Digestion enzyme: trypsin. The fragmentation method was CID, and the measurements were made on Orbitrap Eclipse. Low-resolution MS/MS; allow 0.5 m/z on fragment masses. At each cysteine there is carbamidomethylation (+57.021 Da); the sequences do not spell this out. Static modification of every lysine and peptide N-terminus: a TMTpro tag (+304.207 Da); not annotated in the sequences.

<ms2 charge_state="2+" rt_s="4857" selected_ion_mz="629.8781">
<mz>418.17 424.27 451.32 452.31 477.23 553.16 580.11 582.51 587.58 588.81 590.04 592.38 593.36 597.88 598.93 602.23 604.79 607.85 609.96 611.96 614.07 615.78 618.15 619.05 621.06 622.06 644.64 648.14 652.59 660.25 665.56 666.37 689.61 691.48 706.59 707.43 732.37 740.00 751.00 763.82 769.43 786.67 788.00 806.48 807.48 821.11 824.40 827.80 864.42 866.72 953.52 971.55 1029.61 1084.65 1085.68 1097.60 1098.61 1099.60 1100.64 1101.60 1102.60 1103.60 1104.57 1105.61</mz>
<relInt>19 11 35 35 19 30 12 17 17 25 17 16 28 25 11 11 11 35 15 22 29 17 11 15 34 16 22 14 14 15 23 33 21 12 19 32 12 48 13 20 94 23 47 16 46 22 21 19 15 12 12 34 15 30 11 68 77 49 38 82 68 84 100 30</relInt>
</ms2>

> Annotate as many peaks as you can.
y5 = 593.36, y7 +TL = 807.48, b1 +F = 452.31, b3 +TL = 666.37, b5 +GT = 824.40, b6 +F = 971.55, b7 +L = 1084.65, b5-H2O = 806.48, b6-H2O = 953.52, a1 = 424.27, p-H2O 2+ = 621.06, b7 M+1 = 1085.68

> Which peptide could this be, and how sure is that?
{"FTLGTFLR": 0.99}

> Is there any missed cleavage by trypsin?
There are none.

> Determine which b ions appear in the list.
b1, b3, b5, b6 and b7.